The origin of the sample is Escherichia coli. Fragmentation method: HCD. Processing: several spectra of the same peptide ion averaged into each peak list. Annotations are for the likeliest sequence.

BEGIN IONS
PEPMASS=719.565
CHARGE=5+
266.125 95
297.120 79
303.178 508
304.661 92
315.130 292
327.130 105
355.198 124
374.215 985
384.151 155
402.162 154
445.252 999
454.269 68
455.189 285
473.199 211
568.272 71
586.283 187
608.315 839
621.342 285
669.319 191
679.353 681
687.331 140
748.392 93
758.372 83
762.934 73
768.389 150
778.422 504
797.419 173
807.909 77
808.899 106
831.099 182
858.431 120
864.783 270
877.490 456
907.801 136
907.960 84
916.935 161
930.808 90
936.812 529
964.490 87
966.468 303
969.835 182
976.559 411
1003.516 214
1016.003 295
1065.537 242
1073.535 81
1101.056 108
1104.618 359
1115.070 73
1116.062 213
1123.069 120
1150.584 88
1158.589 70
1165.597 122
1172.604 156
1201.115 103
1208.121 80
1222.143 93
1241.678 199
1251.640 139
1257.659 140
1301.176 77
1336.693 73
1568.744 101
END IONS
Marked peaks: y3 +GAR 303.178, y4 +A 374.215, y5 +A 445.252, y6 +Y 608.315, y6(2+) 304.661, y7 +A 679.353, y8 +V 778.422, y9 +V 877.490, y10 +V 976.559, y11 +Q 1104.618, y12 +H 1241.678, y12(2+) 621.342, y15(2+) +ALV 762.934, y21(3+) 748.392, y22(3+) +F 797.419, y23(3+) +T 831.099, y24(3+) +T 864.783, y25(3+) +E 907.801, y26(3+) +S 936.812, y27(3+) +V 969.835, y28(3+) +T 1003.516, b3 +DAQ 315.130, b4 +S 402.162, b5 +A 473.199, b6 +L 586.283, b7 +T 687.331, b3-18 297.120, b4-18 384.151, b5-18 455.189, b6-18 568.272, b7-18 669.319, b8-18 768.389, internal HQ 266.125
Best candidate: DAQSALTVSETTFGRDFNEALVHQVVVAYAAGAR (99%)
Molecular formula: C157H245N45O52
Theoretical neutral mass: 3592.7910 Da
Explained intensity: 73%
Order not fixed by the main ion series: D1-Q3, G14-E19, A20-V22, G32-R34